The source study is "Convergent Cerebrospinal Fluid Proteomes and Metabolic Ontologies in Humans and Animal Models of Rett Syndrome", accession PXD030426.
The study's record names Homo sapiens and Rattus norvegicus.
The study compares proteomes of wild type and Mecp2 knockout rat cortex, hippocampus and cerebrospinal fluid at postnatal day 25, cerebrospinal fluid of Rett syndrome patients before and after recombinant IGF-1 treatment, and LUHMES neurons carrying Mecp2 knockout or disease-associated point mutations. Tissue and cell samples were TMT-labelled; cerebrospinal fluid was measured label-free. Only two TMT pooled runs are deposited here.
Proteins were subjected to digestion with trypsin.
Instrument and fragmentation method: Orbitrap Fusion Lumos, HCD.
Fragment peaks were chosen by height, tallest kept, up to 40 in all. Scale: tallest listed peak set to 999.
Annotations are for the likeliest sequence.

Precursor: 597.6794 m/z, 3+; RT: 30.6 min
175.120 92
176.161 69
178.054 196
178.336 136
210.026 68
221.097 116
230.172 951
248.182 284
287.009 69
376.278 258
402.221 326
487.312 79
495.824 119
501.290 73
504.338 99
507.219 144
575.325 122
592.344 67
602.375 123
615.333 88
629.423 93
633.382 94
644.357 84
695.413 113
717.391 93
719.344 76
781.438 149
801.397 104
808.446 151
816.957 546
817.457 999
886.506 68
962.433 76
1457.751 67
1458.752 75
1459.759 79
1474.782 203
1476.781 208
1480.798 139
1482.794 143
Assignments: 376.278 y1 +K[+229.1629], 504.338 y2 +Q, 633.382 y3 +E, 495.824 y4++ +K[+229.1629], 695.413 y8++, 402.221 b2 +[+229.1629]-GD, 501.290 b3 +V, 615.333 b4 +N, 801.397 b6 +GE, 644.357 b8++ +K[+229.1629]E, 487.312 y2-NH3, 230.172 whole tag
Candidate: [+229.1629]-GDVNGEK[+229.1629]EQK[+229.1629]
Confidence in the match: high
PTMs: a TMT 6/10/11-plex tag on the N-terminus, a TMT 6/10/11-plex tag on K7 and a TMT 6/10/11-plex tag on K10; Chemical formula: C68[13C]12H134N17[15N]3O25; Monoisotopic mass: 1790.0143 Da; Error: +1.2 ppm; Share of listed intensity explained: 34%; Bond coverage: 7 of 9